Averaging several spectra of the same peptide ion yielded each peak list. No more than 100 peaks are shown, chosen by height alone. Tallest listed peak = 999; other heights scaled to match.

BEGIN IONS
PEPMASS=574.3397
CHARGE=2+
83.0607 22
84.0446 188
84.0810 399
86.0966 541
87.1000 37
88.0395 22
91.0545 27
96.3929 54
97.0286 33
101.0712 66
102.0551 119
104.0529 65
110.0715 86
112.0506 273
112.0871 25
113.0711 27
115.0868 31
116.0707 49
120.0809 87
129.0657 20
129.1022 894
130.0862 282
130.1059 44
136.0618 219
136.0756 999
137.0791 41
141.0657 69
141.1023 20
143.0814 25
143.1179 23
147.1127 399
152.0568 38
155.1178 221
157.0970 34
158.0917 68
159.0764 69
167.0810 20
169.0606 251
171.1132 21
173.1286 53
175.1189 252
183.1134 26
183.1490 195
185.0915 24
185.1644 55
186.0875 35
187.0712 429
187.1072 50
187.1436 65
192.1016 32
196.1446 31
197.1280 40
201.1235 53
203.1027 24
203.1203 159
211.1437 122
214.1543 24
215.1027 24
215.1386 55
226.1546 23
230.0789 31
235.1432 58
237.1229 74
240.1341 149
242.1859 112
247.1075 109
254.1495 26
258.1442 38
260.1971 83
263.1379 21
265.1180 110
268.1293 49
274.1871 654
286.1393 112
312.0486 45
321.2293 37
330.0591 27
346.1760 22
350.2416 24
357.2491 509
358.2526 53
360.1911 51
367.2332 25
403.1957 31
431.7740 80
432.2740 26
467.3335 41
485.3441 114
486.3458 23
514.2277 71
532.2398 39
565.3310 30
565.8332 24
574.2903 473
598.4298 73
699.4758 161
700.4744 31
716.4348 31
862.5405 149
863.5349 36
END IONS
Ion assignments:
- imm. E-H2O, 84.0446
- imm. K-NH3, 84.0810
- imm. L/I, 86.0966
- imm. L/I 13C, 87.1000
- a1, 102.0551
- y1-H2O, 129.1022
- y1-NH3, 130.0862
- y1-H2O 13C, 130.1059
- imm. Y, 136.0756
- imm. Y 13C, 137.0791
- y1, 147.1127
- internal-GV, 157.0970
- a2, 159.0764
- b2-H2O, 169.0606
- internal-PI-CO, 183.1490
- b2, 187.0712
- internal-TI-CO, 187.1436
- internal-TI-H2O, 197.1280
- internal-PI, 211.1437
- internal-TI, 215.1386
- internal-KP, 226.1546
- internal-VY-CO, 235.1432
- internal-YT-CO, 237.1229
- y2-H2O, 242.1859
- internal-YT-H2O, 247.1075
- a3, 258.1442
- y2, 260.1971
- internal-VY, 263.1379
- internal-YT, 265.1180
- b3-H2O, 268.1293
- b3, 286.1393
- y6^2, 350.2416
- y3, 357.2491
- y3 13C, 358.2526
- y7^2, 431.7740
- y7^2 13C, 432.2740
- y4-H2O, 467.3335
- y4, 485.3441
- y4 13C, 486.3458
- b5-H2O, 532.2398
- precursor-H2O^2, 565.3310
- precursor-H2O^2 13C, 565.8332
- y5, 598.4298
- y6, 699.4758
- y6 13C, 700.4744
- y7, 862.5405
- y7 13C, 863.5349
Peptide: EGVYTIKPIK [0.99]
PTMs: none | Chemical formula: C54H90N12O15 | Bond coverage: 8 of 9

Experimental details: The sample derives from Escherichia coli. Fragment ions were generated by HCD.